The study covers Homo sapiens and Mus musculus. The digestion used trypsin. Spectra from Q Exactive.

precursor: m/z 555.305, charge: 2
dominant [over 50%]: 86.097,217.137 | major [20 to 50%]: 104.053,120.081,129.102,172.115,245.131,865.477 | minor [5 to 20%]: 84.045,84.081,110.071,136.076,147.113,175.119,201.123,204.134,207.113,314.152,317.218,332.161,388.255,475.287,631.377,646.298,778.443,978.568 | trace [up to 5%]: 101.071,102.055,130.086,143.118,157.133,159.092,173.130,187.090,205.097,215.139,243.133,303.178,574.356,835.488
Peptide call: MLSFGVSALGK 99%
Formula: C50H84N12O14S
Share of listed intensity explained: 77%
From protein: Protein AHNAK2 (AHNAK2, Q8IVF2)
Position in protein: 2325-2335
Protein's organism: Homo sapiens
Fragment assignments: 84.081 immonium K-NH3, 86.097 immonium L/I, 104.053 immonium M, 120.081 immonium F, 129.102 y1-H2O, 130.086 y1-NH3, 147.113 y1, 173.130 int LS-CO, 201.123 int LS, 204.134 y2, 205.097 int FG, 217.137 a2, 245.131 b2, 314.152 b3-H2O, 317.218 y3, 332.161 b3, 388.255 y4, 475.287 y5, 574.356 y6, 631.377 y7, 778.443 y8, 865.477 y9, 978.568 y10